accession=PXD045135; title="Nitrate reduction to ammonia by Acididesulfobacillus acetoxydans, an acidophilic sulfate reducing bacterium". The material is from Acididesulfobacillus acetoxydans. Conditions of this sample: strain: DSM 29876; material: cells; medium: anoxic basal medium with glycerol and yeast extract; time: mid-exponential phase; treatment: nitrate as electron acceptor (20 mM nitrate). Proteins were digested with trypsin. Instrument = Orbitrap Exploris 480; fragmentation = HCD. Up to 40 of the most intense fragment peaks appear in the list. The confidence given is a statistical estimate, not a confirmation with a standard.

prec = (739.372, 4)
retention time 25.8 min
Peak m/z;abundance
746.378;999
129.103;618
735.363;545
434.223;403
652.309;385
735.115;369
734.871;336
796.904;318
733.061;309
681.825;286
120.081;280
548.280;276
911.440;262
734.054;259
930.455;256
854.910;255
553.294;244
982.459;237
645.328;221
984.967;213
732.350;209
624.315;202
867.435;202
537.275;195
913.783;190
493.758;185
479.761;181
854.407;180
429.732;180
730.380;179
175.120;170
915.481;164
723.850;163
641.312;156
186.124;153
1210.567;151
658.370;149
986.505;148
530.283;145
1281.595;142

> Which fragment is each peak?
y1 +R = 175.120 | y4 +YAQ = 537.275 | y5 +D = 652.309 | y7 +SK = 867.435 | y7++ = 434.223 | y8 +D = 982.459 | y9++ +L = 548.280 | y10 +D = 1210.567 | y11 +A = 1281.595 | y11++ = 641.312 | y13++ +PL = 746.378 | y14++ +T = 796.904 | y15++ +D = 854.407 | y16++ +N = 911.440 | y17++ +F = 984.967 | b4 = 530.283 | b5 +K = 658.370 | b7++ +EA = 429.732 | b8 +G = 915.481 | b9 +A = 986.505 | b9++ = 493.758 | b11++ +FN = 624.315 | b12++ +D = 681.825 | b13++ +T = 732.350 | b17++ = 930.455 | b13-NH3++ = 723.850 | precursor-H2O++++ = 734.871 | precursor-NH3++++ = 735.115 | imm F = 120.081 | precursor-NH3++++ isotope = 735.363 | y15++ isotope = 854.910

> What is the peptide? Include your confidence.
- MRELKEAGAFNDTPLADLDSKDYAQR (confidence 0.99)

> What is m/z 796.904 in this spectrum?
The ion observed at m/z 796.904 is y14++. It represents the last 14 residues (TPLADLDSKDYAQR), charge 2+.

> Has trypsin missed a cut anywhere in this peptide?
Missed cleavage count: 3; located after R2, K5 and K21.